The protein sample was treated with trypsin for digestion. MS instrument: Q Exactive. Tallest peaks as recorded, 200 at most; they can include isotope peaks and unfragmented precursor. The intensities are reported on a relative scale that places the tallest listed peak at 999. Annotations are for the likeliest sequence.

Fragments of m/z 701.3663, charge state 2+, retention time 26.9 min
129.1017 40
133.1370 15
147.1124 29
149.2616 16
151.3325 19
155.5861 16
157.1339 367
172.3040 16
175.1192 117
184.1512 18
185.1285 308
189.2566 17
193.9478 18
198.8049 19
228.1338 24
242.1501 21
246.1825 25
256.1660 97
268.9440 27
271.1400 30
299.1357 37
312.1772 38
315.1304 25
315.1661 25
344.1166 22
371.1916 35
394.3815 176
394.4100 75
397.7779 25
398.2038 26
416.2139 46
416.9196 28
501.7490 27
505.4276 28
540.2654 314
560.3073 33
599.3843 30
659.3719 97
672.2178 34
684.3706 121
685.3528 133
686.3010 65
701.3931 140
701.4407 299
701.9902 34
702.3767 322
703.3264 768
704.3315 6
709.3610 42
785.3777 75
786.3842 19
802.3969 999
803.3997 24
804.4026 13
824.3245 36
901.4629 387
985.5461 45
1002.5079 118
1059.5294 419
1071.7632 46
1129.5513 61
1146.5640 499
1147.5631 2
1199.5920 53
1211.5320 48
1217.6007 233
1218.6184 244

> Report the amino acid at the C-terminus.
R, that is, arginine.

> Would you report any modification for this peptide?
Modifications to report: none.

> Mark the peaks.
175.1192	y1
312.1772	y2
540.2654	y5
703.3264	y6
802.3969	y7
901.4629	y8
1002.5079	y9
1059.5294	y10
1146.5640	y11
1217.6007	y12
185.1285	b2
256.1660	b3
686.3010	y6-NH3
785.3777	y7-NH3
1129.5513	y11-NH3
1199.5920	y12-H2O
157.1339	a2
704.3315	y6 isotope
786.3842	y7-NH3 isotope
803.3997	y7 isotope
804.4026	y7 2nd isotope
1147.5631	y11 isotope

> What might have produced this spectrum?
  AIASGTVVYGGNHR, 0.99